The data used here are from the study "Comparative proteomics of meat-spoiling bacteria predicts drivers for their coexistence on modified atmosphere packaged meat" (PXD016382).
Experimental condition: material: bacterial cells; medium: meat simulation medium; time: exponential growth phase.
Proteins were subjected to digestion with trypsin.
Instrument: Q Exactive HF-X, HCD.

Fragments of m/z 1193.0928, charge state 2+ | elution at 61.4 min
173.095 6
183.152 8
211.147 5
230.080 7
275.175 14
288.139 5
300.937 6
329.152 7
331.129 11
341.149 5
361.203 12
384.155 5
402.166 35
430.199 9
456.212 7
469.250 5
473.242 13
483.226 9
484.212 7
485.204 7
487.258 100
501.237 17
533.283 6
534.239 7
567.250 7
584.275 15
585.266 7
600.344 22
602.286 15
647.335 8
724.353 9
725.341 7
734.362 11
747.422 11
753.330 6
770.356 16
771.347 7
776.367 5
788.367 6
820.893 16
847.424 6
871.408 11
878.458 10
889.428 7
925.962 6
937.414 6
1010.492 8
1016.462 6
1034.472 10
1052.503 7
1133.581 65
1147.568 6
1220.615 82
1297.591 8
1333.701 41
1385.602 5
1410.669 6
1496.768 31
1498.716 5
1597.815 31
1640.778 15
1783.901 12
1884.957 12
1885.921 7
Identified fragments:
275.175 → y3
487.258 → y5
600.344 → y6
878.458 → y8
1133.581 → y11
1220.615 → y12
1333.701 → y13
1496.768 → y14
1597.815 → y15
1783.901 → y16
1884.957 → y17
173.095 → b2
402.166 → b4
501.237 → b5
602.286 → b6
788.367 → b7
469.250 → y5-H2O
384.155 → b4-H2O
483.226 → b5-H2O
484.212 → b5-NH3
584.275 → b6-H2O
770.356 → b7-H2O
771.347 → b7-NH3
871.408 → b8-H2O
1034.472 → b9-H2O
1147.568 → b10-H2O
473.242 → a5
183.152 → int(LP-CO)
211.147 → int(LP)
230.080 → int(ND)
288.139 → int(TW)
329.152 → int(NDV)
331.129 → int(TND)
341.149 → int(PDGA)
430.199 → int(TNDV)
647.335 → int(PSAMFL)
Call: ATNDVTWTYISPSAMFLPDGAK
Confidence in the match: secure
Molecular formula: C108H161N25O34S
Calculated monoisotopic mass: 2384.1358 Da
Share of listed intensity explained: 75%
Cleavages seen: 13 of 21
Measured neutral mass: 2384.171 Da